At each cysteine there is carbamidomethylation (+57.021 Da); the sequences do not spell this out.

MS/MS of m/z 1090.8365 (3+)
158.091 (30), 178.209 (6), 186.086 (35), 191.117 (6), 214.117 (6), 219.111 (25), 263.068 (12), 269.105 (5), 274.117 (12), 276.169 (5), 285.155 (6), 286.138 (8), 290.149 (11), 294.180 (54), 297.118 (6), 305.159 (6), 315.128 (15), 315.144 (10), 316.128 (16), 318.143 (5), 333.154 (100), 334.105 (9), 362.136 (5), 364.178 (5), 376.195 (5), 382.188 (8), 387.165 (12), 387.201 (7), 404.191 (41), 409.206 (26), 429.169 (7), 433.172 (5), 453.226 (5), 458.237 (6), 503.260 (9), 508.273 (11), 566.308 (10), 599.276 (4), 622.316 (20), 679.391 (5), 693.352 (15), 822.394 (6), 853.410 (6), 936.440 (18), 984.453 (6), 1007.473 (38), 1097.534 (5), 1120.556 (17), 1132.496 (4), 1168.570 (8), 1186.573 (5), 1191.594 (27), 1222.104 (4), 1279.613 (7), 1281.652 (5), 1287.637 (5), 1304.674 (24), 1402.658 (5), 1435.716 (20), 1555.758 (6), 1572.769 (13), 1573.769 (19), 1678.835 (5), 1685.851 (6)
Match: NAFAVDM[Oxidation]AM[Oxidation]GGSSNTVLHMLAIANEANVDFK, firm
Elemental formula: C139H220N38O47S3 | Theoretical neutral mass: 3269.5155 Da | Precursor error: -8.5 ppm | Matched intensity: 85% | Neutral mass: 3269.488 Da
Peak assignments:
- 158.091: a2
- 186.086: b2
- 191.117: AF-CO internal
- 214.117: NV internal
- 219.111: AF internal
- 263.068: DM[Oxidation] internal
- 269.105: HM internal
- 276.169: y2-H2O
- 285.155: ANV internal
- 286.138: AVD internal
- 290.149: AFA internal
- 294.180: y2
- 297.118: ANE-H2O internal
- 305.159: a3
- 315.128: ANE internal
- 315.144: b3-H2O
- 316.128: b3-NH3
- 333.154: b3
- 334.105: DM[Oxidation]A internal
- 362.136: VDM[Oxidation] internal
- 376.195: a4
- 382.188: LHM internal
- 387.165: b4-NH3
- 404.191: b4
- 409.206: y3
- 429.169: NEAN internal
- 433.172: AVDM[Oxidation] internal
- 453.226: HMLA internal
- 503.260: b5
- 508.273: y4
- 622.316: y5
- 693.352: y6
- 822.394: y7
- 936.440: y8
- 1007.473: y9
- 1120.556: y10
- 1191.594: y11
- 1304.674: y12
- 1435.716: y13
- 1555.758: y14-NH3
- 1572.769: y14
- 1573.769: y14+i
- 1685.851: y15

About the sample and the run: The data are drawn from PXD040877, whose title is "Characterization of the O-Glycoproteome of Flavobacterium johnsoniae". Sample: Flavobacterium johnsoniae UW101. The study characterises the O-glycoproteome of the gliding Bacteroidota bacterium Flavobacterium johnsoniae, identifying glycosylation sites and the major glycan structure. Cells were fractionated into membrane (cell envelope), soluble and culture fluid fractions. Each fraction was separated by SDS-PAGE into 12 bands and analysed. Conditions of this sample: strain: UW101; material: soluble fraction; extract: SDS-PAGE gel bands, trypsin digest. The peptides come from proteins digested with trypsin. Acquired on Orbitrap Fusion Lumos.